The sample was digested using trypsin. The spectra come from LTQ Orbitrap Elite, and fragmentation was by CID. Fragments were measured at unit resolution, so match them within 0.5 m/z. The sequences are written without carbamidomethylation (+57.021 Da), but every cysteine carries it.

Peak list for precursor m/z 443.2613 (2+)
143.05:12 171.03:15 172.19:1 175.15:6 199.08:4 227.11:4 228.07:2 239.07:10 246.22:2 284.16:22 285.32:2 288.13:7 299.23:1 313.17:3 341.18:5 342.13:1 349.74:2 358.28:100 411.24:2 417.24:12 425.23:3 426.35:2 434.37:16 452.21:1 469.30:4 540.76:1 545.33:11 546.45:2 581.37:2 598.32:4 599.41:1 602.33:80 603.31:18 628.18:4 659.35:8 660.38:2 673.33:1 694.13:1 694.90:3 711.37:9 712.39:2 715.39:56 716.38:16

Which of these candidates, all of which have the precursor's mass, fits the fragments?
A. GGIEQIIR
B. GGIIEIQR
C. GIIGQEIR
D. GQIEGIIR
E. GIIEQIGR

Final answer: C, GIIGQEIR.

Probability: 99%
Annotated peaks:
143.05	a2
171.03	b2
175.15	y1
284.16	b3
288.13	y2
313.17	a4
341.18	b4
358.28	y6^2
417.24	y3
434.37	prec-H2O^2
469.30	b5
545.33	y4
546.45	y4 13C
598.32	b6
599.41	b6 13C
602.33	y5
603.31	y5 13C
711.37	b7
712.39	b7 13C
715.39	y6
716.38	y6 13C